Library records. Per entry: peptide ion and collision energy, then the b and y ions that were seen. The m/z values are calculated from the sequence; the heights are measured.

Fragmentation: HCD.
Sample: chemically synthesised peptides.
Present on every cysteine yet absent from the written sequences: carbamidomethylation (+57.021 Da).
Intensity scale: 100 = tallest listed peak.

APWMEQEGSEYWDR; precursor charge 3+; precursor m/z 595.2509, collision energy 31
169.097	9	b2
175.119	100	y1
238.616	1	y3++
290.146	16	y2
320.148	11	y4++
355.176	9	b3
384.669	1	y5++
476.225	24	y3
615.260	7	b5
639.289	20	y4
743.318	6	b6
768.331	10	y5
855.363	9	y6
872.361	1	b7
912.385	5	y7
929.382	3	b8
1016.414	1	b9
1041.427	1	y8
1145.457	4	b10

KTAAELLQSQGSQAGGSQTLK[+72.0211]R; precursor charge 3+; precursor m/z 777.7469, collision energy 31
175.119	66	y1
230.150	1	b2
244.663	2	y3++
301.187	3	b3
364.221	4	b7++
372.224	14	b4
375.235	25	y2
402.732	1	y6++
428.250	2	b8++
431.243	2	y7++
459.754	2	y8++
471.766	1	b9++
488.319	14	y3
495.272	10	y9++
501.267	16	b5
564.306	4	b11++
589.367	10	y4
614.351	31	b6
631.328	22	y12++
671.852	8	b13++
707.370	5	b14++
717.425	9	y5
727.435	25	b7
804.457	3	y6
855.493	16	b8
859.445	5	y16++
861.479	42	y7
918.500	100	y8
942.525	5	b9
989.537	69	y9
1051.545	7	y20++
1070.584	10	b10
1117.596	9	y10
1127.605	6	b11
1204.628	3	y11
1214.638	5	b12
1261.650	13	y12
1342.696	2	b13
1389.708	6	y13
1476.740	3	y14
1604.799	1	y15

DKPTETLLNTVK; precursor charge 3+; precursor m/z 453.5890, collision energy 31
147.113	65	y1
231.140	1	y4++
244.129	5	b2
246.181	30	y2
286.140	17	b5++
287.682	2	y5++
344.224	3	y6++
347.229	10	y3
393.206	11	b7++
394.747	1	y7++
442.230	29	b4
459.269	7	y8++
461.272	41	y4
557.293	25	b10++
571.272	17	b5
574.356	100	y5
672.320	30	b6
687.440	31	y6
785.404	8	b7
788.488	10	y7

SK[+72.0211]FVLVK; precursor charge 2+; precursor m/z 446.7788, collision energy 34
147.113	87	y1
246.181	72	y2
288.155	76	b2
359.265	57	y3
403.263	8	y6++
435.224	64	b3
458.334	27	y4
534.292	25	b4
605.402	100	y5
647.376	3	b5
805.518	11	y6

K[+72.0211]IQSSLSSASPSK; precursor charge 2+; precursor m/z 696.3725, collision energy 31
147.113	11	y1
234.145	9	y2
314.207	53	b2
331.198	50	y3
418.230	29	y4
442.266	22	b3
489.267	6	y5
529.298	1	b4
531.277	3	b10++
539.772	1	y11++
576.299	10	y6
579.804	1	b11++
616.330	4	b5
663.331	28	y7
776.415	16	y8
863.447	15	y9
950.479	93	y10
1078.537	100	y11
1191.622	16	y12

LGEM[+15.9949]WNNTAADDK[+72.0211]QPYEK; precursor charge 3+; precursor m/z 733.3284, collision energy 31
147.113	33	y1
171.113	20	b2
276.155	19	y2
300.155	22	b3
439.219	11	y3
447.191	13	b4
490.240	24	y7++
536.271	100	y4
618.791	1	y10++
633.270	3	b5
664.330	8	y5
726.336	1	y12++
861.356	11	b7
864.446	5	y6
876.397	1	y14++
949.915	2	y15++
962.404	9	b8
979.473	15	y7
1033.441	3	b9
1094.500	15	y8
1165.537	30	y9
1219.505	5	b11
1236.574	15	y10
1334.532	4	b12
1337.622	1	y11
1662.706	1	b14